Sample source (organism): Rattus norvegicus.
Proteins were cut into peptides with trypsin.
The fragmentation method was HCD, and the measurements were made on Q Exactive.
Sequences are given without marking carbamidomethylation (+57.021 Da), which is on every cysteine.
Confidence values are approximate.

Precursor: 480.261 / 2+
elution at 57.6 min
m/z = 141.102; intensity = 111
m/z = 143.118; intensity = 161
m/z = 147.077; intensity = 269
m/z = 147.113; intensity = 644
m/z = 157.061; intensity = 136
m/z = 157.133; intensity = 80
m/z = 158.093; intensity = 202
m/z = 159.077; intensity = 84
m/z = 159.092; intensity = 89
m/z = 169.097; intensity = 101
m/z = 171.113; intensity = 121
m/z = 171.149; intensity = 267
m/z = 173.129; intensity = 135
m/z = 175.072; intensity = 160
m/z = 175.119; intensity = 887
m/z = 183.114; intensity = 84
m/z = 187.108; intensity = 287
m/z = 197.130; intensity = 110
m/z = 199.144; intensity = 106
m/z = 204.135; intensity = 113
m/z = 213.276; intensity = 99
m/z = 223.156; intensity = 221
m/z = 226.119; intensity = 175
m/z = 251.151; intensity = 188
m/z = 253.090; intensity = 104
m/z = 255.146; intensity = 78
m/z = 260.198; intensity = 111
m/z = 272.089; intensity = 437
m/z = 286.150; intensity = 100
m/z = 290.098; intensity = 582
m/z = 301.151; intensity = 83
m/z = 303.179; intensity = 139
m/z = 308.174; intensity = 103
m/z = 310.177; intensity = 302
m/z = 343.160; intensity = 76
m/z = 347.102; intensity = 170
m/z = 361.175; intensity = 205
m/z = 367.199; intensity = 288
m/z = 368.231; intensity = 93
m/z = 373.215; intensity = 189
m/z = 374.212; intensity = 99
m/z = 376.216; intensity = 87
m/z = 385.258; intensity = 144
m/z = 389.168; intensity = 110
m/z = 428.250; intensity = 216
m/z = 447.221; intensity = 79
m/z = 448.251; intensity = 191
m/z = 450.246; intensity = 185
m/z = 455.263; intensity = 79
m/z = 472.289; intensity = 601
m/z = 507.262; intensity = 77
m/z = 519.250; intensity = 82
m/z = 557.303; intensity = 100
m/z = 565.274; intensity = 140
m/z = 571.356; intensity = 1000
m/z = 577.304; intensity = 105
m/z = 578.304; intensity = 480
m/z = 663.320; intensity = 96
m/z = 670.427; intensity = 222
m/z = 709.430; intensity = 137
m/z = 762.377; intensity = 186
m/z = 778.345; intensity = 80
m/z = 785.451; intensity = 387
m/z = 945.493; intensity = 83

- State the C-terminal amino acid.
  Residue: arginine (R).

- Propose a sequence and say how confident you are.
  SSDVVSPLR
Probability correct: 99%

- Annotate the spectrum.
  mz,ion
147.077,a2
157.061,b2-H2O
158.093,y1-NH3
169.097,internal VS-H2O
171.149,internal VV-CO
175.072,b2
175.119,y1
187.108,internal VS
199.144,internal VV
272.089,b3-H2O
290.098,b3
361.175,a4
368.231,y3-NH3
385.258,y3
389.168,b4
455.263,y4-NH3
472.289,y4
571.356,y5
670.427,y6
785.451,y7

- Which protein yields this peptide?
  E3 ubiquitin-protein ligase listerin (Ltn1, F1M9Q3), residues 610 to 618.